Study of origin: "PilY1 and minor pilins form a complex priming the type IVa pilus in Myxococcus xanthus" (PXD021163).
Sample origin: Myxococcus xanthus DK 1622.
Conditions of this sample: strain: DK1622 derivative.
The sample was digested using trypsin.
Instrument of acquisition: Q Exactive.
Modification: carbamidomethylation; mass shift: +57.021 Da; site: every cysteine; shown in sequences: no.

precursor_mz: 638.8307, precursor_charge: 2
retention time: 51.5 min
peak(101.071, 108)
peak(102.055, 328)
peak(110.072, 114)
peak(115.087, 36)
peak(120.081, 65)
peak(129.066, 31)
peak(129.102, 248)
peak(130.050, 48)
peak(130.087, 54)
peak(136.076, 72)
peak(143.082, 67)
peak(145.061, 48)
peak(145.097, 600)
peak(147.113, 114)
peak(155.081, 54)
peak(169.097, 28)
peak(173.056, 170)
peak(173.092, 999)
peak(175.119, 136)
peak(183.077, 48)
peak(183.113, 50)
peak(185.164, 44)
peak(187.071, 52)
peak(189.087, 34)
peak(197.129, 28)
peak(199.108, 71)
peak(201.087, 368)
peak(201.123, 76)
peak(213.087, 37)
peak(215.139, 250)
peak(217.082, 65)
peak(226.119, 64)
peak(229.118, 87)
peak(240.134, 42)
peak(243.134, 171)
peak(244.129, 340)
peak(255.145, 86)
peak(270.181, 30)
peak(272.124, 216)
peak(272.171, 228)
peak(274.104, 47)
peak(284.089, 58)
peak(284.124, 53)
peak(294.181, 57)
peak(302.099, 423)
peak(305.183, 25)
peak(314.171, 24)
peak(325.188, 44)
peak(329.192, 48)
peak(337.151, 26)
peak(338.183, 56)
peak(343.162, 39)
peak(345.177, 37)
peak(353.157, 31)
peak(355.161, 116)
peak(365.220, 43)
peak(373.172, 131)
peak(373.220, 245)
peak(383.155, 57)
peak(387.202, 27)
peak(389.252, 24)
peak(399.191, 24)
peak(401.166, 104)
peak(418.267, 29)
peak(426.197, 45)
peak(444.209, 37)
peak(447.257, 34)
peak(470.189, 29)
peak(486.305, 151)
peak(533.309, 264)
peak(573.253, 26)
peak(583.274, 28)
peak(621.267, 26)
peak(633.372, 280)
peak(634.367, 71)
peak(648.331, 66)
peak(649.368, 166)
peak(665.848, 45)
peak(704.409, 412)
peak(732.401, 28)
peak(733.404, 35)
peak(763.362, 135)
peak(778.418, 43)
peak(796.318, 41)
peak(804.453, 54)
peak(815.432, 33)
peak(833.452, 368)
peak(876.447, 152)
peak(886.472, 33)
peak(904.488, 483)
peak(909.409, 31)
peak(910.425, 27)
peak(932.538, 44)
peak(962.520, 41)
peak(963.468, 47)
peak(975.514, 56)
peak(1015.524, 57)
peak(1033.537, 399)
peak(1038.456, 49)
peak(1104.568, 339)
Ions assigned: 175.119 y1 +R | 272.171 y2 +P | 373.220 y3 +T | 486.305 y4 +L | 633.372 y5 +F | 704.409 y6 +A | 833.452 y7 +E | 904.488 y8 +A | 1033.537 y9 +E | 1104.568 y10 +A | 173.092 b2 +TA | 244.129 b3 +A | 373.172 b4 +E | 444.209 b5 +A | 573.253 b6 +E | 255.145 y2-NH3 | 886.472 y8-H2O | 1015.524 y9-H2O | 155.081 b2-H2O | 226.119 b3-H2O | 355.161 b4-H2O | 426.197 b5-H2O | 145.097 a2 | 345.177 a4 | 115.087 int(AA-CO) | 143.082 int(AA) | 183.077 int(AE-H2O) | 197.129 int(LT-H2O) | 199.108 int(TP) | 201.087 int(AE) | 215.139 int(LT) | 272.124 int(AAE) | 343.162 int(AAEA) | 102.055 immonium E | 120.081 immonium F
Best match: TAAEAEAFLTPR (0.99)
Matched intensity: 62%
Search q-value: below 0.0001
Taxon: Myxococcus xanthus
Precursor neutral mass: 1275.647 Da
Order not fixed by the main ion series: T1-A2
Likely co-fragmented peptide: DGEVLDDPAAFK (2+), giving 147.113 y1 | 173.056 b2 | 294.181 y2 | 302.099 b3 | 365.220 y3 | 401.166 b4 | 533.309 y5 | 648.331 y6 | 763.362 y7 | 876.447 y8 | 975.514 y9